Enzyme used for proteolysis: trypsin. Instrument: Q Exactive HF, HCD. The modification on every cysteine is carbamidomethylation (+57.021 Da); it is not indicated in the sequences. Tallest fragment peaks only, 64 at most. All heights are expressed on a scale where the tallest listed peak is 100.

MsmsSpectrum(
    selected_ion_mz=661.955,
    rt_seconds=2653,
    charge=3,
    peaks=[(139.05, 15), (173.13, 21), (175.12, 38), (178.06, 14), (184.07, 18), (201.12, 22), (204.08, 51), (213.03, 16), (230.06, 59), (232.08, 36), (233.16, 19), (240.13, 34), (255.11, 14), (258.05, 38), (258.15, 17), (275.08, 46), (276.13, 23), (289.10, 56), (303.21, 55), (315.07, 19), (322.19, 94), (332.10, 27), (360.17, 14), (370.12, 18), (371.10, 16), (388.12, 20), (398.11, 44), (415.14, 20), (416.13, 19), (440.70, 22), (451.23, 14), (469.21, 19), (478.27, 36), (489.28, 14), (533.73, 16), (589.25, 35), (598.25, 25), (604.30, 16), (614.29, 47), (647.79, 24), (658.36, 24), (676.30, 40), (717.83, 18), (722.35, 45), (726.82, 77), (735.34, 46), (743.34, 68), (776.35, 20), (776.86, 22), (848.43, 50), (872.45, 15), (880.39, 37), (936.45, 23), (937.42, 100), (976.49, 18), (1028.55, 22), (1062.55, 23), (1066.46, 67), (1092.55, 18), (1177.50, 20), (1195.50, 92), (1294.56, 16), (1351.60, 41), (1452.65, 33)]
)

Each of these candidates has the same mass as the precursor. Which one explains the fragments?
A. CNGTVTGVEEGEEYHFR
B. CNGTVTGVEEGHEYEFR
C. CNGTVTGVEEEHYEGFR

B.

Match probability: 99%
Fragment ions: TV-CO internal = 173.13, y1 = 175.12, TV internal = 201.12, GTV-H2O internal = 240.13, b2-NH3 = 258.05, GTV internal = 258.15, b2 = 275.08, b3-NH3 = 315.07, y2 = 322.19, b3 = 332.10, b4-H2O = 415.14, b4-NH3 = 416.13, y6++ = 440.70, y3 = 451.23, y7++ = 469.21, y8++ = 533.73, y9-H2O++ = 589.25, y9++ = 598.25, y4 = 614.29, y10++ = 647.79, y11++ = 676.30, y12-H2O++ = 717.83, y12++ = 726.82, y5 = 743.34, y13++ = 776.35, y6 = 880.39, y7 = 937.42, y8 = 1066.46, y9-H2O = 1177.50, y9 = 1195.50, y10 = 1294.56, y11 = 1351.60, y12 = 1452.65
Further peaks fit a co-eluting peptide: CAGVDVPM[Oxidation]PYAK, 2+, precursor 662.31. Ions: b2 = 232.08, b3 = 289.10, y4 = 478.27, y6 = 722.35, y8 = 936.45